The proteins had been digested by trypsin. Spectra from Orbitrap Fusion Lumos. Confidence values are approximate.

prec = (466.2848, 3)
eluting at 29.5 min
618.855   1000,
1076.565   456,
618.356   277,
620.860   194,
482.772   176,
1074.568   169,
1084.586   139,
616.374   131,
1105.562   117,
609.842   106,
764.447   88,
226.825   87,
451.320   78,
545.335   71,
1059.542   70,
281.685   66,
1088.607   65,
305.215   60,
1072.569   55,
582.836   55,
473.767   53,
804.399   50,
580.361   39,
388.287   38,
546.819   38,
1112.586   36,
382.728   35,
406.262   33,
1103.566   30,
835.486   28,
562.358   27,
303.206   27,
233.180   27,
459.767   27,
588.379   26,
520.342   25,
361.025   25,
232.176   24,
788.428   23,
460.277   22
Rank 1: [TMTpro]-TRAPSEK[TMTpro]
Reliability: confident, 99%
Modifications: a TMTpro tag on the N-terminus and a TMTpro tag on K7
Elemental formula: C48[13C]14H107N13[15N]4O18
Monoisotopic mass: 1395.8331 Da
Precursor mass error: -0.4 ppm
Share of listed intensity explained: 18%
Cleavages seen: 5 of 6
Observed mass: 1395.833 Da
Assignments: {"616.37": "b3-NH3", "764.45": "y4", "451.32": "y1", "545.34": "b2-NH3", "281.69": "b2 2+", "305.22": "tag ion", "473.77": "b6 2+", "580.36": "y2", "382.73": "y4 2+", "406.26": "b1", "835.49": "y5", "562.36": "b2", "460.28": "prec-H2O 3+"}